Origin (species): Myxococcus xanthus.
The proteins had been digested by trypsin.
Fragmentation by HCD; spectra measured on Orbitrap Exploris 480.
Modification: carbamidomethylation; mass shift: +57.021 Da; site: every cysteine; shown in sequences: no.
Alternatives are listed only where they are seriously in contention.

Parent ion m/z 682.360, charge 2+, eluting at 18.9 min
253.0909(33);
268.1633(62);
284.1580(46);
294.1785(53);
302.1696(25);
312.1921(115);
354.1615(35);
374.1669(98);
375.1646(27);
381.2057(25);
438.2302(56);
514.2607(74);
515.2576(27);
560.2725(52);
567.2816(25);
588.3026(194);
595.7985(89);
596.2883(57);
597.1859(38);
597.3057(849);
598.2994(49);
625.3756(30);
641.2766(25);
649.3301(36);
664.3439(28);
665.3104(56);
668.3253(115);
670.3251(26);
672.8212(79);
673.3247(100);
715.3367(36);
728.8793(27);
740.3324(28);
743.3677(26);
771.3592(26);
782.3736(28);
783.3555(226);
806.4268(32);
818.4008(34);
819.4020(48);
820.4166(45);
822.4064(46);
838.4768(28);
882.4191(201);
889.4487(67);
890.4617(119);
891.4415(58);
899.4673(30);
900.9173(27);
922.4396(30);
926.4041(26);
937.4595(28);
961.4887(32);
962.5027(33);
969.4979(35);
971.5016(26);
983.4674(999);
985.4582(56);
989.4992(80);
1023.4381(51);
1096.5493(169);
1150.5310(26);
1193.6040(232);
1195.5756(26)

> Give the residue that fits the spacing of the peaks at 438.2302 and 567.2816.
With a residue mass of 129.0426, glutamate (E) matches the gap of 129.0514.

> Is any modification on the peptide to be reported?
Nope.

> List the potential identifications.
AVPITVDTEGYAK - secure, 99%

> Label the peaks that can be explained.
[(268.1633, "b3"), (294.1785, "internal PIT-H2O"), (312.1921, "internal PIT"), (438.2302, "y4"), (567.2816, "y5"), (588.3026, "y11-H2O++"), (597.3057, "y11++"), (668.3253, "y6"), (783.3555, "y7"), (882.4191, "y8"), (983.4674, "y9"), (1096.5493, "y10"), (1193.6040, "y11")]

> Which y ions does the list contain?
y4, y5, y6, y7, y8, y9, y10 and y11.

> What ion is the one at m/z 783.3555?
At m/z 783.3555: y7, corresponding to the last 7 residues (DTEGYAK), charge 1+.

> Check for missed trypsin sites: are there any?
There are none.

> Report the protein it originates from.
nicotinate phosphoribosyltransferase (MXAN_5575, Q1D0V9), residues 164 to 176.